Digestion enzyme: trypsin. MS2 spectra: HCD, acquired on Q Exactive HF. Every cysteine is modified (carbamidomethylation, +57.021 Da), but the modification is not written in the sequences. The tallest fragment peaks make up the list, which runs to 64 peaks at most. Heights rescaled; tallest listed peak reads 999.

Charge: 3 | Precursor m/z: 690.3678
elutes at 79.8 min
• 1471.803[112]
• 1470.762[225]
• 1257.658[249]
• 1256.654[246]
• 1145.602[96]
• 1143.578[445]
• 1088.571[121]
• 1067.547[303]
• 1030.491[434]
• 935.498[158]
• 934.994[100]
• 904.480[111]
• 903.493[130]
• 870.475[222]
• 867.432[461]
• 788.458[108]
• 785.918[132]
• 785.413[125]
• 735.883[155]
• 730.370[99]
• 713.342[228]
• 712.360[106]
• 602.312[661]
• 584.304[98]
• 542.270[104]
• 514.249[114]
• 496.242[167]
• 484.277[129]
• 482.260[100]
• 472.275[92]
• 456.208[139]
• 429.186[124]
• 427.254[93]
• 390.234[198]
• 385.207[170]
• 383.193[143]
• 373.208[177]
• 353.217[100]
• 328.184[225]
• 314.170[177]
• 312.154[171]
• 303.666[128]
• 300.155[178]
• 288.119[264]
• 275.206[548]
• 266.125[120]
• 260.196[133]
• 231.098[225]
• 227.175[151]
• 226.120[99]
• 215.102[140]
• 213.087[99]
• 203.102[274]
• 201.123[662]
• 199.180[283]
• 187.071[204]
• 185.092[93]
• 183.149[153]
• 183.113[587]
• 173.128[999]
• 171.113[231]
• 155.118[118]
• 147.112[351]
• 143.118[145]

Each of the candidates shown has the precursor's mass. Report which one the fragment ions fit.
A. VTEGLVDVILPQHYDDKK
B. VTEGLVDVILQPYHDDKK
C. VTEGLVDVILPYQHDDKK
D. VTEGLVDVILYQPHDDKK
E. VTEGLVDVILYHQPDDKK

E: VTEGLVDVILYHQPDDKK.

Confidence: 99%
Peak labels:
y1	147.112
y2	275.206
y3	390.234
y5	602.312
y6	730.370
y7	867.432
y8	1030.491
y9	1143.578
y10	1256.654
y12	1470.762
y12²⁺	735.883
y13²⁺	785.413
y15²⁺	870.475
y16²⁺	934.994
b2	201.123
y3-NH3	373.208
y5-H2O	584.304
y6-H2O	712.360
y6-NH3	713.342
b2-H2O	183.113
b3-H2O	312.154
b5-H2O	482.260
a2	173.128
GL-CO internal	143.118
GL internal	171.113
PD-CO internal	185.092
EG internal	187.071
IL-CO internal	199.180
TE-CO internal	203.102
PD internal	213.087
VD internal	215.102
QP internal	226.120
IL internal	227.175
TE internal	231.098
HQ internal	266.125
TEG internal	288.119
EGL internal	300.155
VDV internal	314.170
LVD internal	328.184
GLVD internal	385.207
LVDV internal	427.254
YHQ internal	429.186
PDDK internal	456.208
LYHQ internal	542.270
y13²⁺ 13C	785.918
y16²⁺ 13C	935.498
y10 13C	1257.658